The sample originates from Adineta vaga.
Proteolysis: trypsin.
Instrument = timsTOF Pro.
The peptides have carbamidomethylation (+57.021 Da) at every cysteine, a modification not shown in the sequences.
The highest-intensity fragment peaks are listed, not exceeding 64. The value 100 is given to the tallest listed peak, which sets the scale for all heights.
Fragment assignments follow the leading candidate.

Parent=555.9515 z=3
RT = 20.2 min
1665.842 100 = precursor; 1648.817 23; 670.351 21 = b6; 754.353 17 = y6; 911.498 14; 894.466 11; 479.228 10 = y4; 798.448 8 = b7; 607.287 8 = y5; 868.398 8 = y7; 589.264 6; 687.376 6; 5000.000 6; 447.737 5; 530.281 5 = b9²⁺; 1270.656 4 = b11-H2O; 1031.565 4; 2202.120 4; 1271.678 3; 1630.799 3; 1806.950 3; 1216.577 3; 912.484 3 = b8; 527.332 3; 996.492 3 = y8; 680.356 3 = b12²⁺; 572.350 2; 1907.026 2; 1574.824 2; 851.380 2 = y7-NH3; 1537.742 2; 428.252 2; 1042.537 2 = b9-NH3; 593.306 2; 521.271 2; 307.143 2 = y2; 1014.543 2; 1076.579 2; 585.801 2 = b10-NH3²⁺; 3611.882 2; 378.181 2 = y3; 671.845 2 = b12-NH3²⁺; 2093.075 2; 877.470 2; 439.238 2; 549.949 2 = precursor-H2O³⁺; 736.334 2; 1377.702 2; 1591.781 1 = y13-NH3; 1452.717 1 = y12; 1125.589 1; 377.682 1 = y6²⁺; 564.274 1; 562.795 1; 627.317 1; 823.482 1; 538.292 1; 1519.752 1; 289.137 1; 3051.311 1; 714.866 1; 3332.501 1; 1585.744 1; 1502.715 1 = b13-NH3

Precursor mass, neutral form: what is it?
By the relation M = (m/z − 1.00728) × 3, M is 1664.833 Da.

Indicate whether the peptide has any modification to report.
No, there is none to report.

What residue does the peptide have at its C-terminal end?
Lysine, K.

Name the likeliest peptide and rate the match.
GRIEVDKNFQTACK (near certain, 99%)

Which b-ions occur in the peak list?
b6, b7, b8, b9 and b12.

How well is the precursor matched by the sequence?
Referenced to the computed m/z of 555.9508, the error is +1.3 ppm.